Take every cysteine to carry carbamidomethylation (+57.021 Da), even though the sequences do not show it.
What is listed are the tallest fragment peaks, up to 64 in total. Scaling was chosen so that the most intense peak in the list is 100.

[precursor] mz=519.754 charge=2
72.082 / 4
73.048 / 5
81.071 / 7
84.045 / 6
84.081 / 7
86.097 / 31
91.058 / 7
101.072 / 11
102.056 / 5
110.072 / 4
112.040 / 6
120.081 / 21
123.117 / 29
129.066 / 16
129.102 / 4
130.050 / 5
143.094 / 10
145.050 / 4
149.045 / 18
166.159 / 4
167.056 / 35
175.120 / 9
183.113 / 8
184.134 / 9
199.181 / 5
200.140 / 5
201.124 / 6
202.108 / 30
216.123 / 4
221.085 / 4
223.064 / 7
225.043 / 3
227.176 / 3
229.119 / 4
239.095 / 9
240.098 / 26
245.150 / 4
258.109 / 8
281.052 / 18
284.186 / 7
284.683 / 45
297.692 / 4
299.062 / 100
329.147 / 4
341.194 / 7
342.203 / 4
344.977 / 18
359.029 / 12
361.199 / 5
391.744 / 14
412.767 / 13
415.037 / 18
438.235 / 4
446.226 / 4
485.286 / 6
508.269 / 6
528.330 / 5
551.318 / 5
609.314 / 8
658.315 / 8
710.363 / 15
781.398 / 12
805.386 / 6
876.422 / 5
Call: [+42.0106]-SQATTFWR (0.99)
Bond coverage: 7 of 7 | Protein match: Uncharacterized protein (Esi_0367_0013, D7FZG1) | Protein positions: 2-9 | Taxon: Ectocarpus siliculosus | Observed mass: 1037.493 Da
Peaks accounted for:
b2-18 240.098
immonium F 120.081
y5 710.363
y6 781.398
immonium Q 101.072
y1 175.120
b2 258.109
y4 609.314
y3 508.269
immonium Q-17 84.045
a1 102.056
y2 361.199
b1 130.050
y7-18^2 446.226
b3 329.147
Another precursor seems to contribute: QVDILLAFSTEHGK [z=3] - y3 341.194, y6 658.315, y7 805.386, y8 876.422

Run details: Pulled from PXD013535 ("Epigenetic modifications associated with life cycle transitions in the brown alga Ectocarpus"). Species: Ectocarpus siliculosus. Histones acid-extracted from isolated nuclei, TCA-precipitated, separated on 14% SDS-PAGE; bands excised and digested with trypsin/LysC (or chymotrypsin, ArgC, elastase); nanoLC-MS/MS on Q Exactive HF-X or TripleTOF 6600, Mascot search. Sample conditions: strain: Ec32; material: histones from isolated nuclei; extract: acid-extracted histones, SDS-PAGE gel band, protease digest. Proteins were cut into peptides with trypsin. Fragmentation by HCD; spectra measured on Q Exactive HF-X.